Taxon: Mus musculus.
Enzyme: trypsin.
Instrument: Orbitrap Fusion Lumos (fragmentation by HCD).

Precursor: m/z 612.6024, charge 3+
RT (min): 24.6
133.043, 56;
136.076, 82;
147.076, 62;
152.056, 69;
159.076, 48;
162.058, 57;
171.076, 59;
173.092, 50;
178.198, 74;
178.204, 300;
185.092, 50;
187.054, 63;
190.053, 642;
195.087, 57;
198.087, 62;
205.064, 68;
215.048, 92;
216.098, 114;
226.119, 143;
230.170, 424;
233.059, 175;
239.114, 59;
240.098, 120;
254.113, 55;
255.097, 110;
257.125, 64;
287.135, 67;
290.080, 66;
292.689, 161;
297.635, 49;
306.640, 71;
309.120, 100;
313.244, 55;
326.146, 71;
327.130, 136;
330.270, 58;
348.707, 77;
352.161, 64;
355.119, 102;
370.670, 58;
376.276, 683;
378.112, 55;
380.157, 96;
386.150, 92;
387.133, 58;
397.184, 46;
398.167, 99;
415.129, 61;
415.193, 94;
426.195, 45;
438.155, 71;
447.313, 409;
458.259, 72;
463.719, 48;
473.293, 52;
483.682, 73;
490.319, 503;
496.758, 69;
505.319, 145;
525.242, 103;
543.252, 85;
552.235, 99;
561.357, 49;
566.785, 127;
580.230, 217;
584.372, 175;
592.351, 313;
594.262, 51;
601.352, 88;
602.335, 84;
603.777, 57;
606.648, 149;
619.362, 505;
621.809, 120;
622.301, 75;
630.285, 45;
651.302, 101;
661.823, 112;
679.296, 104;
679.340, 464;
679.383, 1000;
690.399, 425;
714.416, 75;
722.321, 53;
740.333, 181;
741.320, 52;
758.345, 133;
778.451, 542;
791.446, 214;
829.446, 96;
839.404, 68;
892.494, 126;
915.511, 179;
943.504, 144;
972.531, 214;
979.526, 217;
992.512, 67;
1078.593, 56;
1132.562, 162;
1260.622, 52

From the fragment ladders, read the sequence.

Precursor record: m/z 612.6024 | charge 3+ | neutral mass 1834.785 Da.

Starting from water plus a proton (19.018), the y series reads from the C-terminus:
y1 376.276: +357.258 = K(+229.16)
y2 505.319: +129.043 = E
y3 592.351: +87.032 = S
y4 679.383: +87.032 = S
y5 778.451: +99.068 = V
y6 915.511: +137.060 = H
y7 972.531: +57.020 = G
y8 1132.562: +160.031 = C(+57.02)
y9 1260.622: +128.060 = Q
Delta mass, final y ion to intact peptide (MH+): 575.17 = residues left unassigned

Sequence with mass gaps: [575.17]QC[+57.0215]GHVSSEK[+229.1629].

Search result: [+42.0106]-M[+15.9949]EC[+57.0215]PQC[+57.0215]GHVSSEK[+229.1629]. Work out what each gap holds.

The gap of 575.17 is [+42.0106]-M[+15.9949]EC[+57.0215]P, calculated 575.172.
Total: 1834.785 Da calculated, 1834.785 Da from the precursor.

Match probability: 99%
Marked peaks:
133.04	imm. C(cam)
162.06	a1
190.05	b1
230.17	cleaved tag
255.10	b2-CH4SO
355.12	int(C[+57.0215]GH)
376.28	y1
386.15	int(C[+57.0215]PQ)
387.13	int(EC[+57.0215]P)
415.13	b3-CH4SO
458.26	y6++
505.32	y2
566.79	y8++
580.23	int(PQC[+57.0215]GH)
592.35	y3
621.81	y9-H2O++
622.30	y9-NH3++
679.30	int(PQC[+57.0215]GHV)
679.34	y10++
679.38	y4
778.45	y5
915.51	y6
972.53	y7
1132.56	y8
1260.62	y9